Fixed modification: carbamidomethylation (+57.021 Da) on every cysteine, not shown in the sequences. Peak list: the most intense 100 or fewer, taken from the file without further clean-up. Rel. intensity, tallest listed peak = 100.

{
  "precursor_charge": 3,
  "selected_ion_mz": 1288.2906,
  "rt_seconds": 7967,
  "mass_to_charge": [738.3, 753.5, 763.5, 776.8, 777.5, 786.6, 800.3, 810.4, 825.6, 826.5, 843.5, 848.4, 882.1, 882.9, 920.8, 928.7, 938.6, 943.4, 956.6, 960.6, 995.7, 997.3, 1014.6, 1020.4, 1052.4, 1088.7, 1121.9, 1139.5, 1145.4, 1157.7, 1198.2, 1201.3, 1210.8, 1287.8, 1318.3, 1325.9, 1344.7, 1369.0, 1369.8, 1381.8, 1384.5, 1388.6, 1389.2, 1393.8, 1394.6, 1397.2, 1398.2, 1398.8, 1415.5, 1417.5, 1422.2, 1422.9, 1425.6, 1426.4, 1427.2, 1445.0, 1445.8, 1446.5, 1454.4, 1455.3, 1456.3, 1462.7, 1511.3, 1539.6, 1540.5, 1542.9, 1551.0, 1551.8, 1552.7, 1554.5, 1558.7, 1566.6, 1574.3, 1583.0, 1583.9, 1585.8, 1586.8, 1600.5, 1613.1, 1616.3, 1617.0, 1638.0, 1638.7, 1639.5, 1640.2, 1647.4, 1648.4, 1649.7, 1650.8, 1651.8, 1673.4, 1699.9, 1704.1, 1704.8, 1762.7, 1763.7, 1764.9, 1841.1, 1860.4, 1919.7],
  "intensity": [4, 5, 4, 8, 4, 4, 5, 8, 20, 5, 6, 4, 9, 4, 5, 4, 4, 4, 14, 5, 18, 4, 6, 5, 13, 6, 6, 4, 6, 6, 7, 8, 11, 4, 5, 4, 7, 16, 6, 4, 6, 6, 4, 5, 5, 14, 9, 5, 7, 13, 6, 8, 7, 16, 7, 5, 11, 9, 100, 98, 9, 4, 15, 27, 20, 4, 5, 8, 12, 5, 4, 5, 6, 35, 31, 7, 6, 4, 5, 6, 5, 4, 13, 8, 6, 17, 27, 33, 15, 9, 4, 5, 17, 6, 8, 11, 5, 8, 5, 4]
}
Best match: IASGQIESGIGGGTDTNSDIAGVLPHEFSWIM(+15.99)MEAQK (confidence 55%); else IASGQIESGIGGGTDTNSDIAGVLPHEFSWIMM(+15.99)EAQK (confidence 45%)
Too few site-determining ions to place the modification firmly.
Source protein: Acetyl-CoA acetyltransferase (B9G79_08785, A0A1Z3N869)
Location: 108-144
Measured neutral mass: 3861.850 Da
Fragment annotation for the leading candidate: 1454.4 y27++ | 1583.0 y30++ | 1649.7 y13 | 1539.6 y29++ | 995.7 y17++ or b11-H2O | 1647.4 y31++ | 1704.1 y32++ | 1369.0 y24++ | 1650.8 y13 M+1 | 956.6 b10 | 1397.2 y25++ or b29-H2O++ | 1052.4 y8 | 1552.7 y12 | 882.1 y14++ | 776.8 y12++ | 1762.7 y14 | 1415.5 y11 | 1425.6 y26++ | 843.5 b9 | 1318.3 y23++ | 786.6 b8 | 848.4 y7-H2O | 1139.5 y9 | 1558.7 b17

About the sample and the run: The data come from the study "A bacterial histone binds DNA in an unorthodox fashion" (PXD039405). Conditions of this sample: organism: Bdellovibrio bacteriovorus; material: cells; extract: sucrose gradient top fraction (soluble cytosolic proteins); method: LTQ Orbitrap Velos, CID, 120 min stepped gradient. Proteolysis was carried out with trypsin. Fragmentation: CID. Fragment tolerance: 0.5 m/z.